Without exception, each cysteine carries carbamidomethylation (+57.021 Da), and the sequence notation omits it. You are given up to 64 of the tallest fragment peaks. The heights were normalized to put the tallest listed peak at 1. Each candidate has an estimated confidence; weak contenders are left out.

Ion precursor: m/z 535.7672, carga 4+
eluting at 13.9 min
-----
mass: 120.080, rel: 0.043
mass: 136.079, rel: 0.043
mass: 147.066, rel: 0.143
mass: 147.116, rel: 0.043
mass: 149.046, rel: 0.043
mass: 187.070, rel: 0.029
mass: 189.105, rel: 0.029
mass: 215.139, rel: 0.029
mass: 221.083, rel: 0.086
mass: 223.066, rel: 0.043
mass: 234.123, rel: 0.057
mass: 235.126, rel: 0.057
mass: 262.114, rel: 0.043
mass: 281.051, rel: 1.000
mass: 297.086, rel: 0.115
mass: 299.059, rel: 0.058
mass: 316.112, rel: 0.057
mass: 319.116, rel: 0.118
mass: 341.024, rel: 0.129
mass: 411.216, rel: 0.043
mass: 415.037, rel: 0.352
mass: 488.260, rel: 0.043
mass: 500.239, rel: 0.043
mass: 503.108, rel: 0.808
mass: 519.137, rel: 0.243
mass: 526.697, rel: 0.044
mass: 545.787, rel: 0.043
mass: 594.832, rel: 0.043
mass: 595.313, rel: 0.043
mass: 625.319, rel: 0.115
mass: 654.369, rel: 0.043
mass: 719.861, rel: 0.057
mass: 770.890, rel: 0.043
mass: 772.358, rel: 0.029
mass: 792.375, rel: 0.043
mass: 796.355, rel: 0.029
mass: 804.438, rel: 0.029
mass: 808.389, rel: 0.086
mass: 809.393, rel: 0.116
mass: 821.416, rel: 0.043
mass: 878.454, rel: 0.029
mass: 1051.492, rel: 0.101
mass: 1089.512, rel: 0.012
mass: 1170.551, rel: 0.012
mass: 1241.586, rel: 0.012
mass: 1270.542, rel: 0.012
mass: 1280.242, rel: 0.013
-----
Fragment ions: 654.37 y(5), 878.45 y(7) +SH, 488.26 y(8)²⁺ +P, 719.86 y(12)²⁺, 500.24 b(5), 1051.49 b(10)
Leading candidate: AGEELTTSYVNPSHTLHQR
Reliability: 90%
Mods: none; Monoisotopic mass: 2139.0345 Da; Matched intensity: 7%; Bond coverage: 6 of 18; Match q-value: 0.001; Observed mass: 2139.040 Da; Residues whose order the peaks leave open: A1-L5, S8-V10, S13-H14, T15-R19

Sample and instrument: Sample details: organism: Schwanniomyces etchellsii; strain: CECT 11406; material: yeast cells. Digestion enzyme: trypsin. MS/MS acquired on TripleTOF 6600+.